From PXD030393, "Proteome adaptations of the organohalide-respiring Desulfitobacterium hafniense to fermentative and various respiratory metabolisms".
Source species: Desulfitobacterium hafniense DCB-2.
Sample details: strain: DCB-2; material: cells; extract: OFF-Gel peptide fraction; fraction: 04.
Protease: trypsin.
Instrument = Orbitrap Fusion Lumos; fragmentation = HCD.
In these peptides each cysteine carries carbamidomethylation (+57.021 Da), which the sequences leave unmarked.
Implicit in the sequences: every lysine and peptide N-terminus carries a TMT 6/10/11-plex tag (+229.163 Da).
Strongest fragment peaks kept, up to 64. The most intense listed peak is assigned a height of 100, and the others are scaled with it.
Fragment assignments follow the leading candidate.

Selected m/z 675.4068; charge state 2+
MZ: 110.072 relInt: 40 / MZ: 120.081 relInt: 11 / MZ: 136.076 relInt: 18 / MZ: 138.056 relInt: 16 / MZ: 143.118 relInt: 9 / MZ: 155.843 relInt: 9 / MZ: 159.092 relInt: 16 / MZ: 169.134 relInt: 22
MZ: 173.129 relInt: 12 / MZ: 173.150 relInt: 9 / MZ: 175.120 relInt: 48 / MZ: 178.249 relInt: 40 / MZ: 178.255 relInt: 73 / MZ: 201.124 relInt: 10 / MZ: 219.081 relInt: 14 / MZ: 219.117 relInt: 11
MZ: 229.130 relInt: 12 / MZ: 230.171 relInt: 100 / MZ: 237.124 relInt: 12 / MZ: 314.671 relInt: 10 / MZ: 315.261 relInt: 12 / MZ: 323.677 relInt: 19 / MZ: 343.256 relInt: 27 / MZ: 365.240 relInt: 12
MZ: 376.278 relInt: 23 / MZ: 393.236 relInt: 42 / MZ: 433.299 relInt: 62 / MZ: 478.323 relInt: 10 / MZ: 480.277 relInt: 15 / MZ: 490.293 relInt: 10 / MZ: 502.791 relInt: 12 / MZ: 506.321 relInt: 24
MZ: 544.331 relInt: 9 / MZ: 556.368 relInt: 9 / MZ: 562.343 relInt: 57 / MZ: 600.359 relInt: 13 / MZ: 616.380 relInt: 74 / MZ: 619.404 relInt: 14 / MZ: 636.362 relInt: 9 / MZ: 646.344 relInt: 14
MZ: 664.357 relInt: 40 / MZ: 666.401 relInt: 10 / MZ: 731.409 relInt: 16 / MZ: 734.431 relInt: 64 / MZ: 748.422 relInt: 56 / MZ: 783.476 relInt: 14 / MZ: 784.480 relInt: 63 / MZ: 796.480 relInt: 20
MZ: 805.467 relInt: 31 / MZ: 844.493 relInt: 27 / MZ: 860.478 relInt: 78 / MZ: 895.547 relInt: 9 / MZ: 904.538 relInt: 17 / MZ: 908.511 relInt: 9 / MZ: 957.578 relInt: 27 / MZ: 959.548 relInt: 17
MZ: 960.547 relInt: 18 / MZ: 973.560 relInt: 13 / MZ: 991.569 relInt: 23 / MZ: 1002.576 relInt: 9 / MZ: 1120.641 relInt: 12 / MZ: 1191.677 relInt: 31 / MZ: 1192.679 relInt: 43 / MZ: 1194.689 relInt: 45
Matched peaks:
mz,ion
136.076,imm Y
175.120,y1
229.130,y2-NH3
230.171,tag ion
365.240,a1
393.236,b1
478.323,a2
506.321,b2
616.380,y6
619.404,b3
666.401,parent-H2O 2+
731.409,y7
734.431,b4
805.467,b5
844.493,y8
904.538,b6
957.578,y9
973.560,b7-H2O
991.569,b7
Top candidate: YIIDAVSIAR, almost certain, 99%
Modified residues: only the fixed ones; Chemical formula: C59[13C]4H105N14[15N]O17; Monoisotopic mass: 1348.7917 Da; Error: +5.4 ppm; From protein: Pyruvate:ferredoxin oxidoreductase (Dhaf_0054, B8FY18); Position in protein: 539-548; Measured neutral mass: 1348.799 Da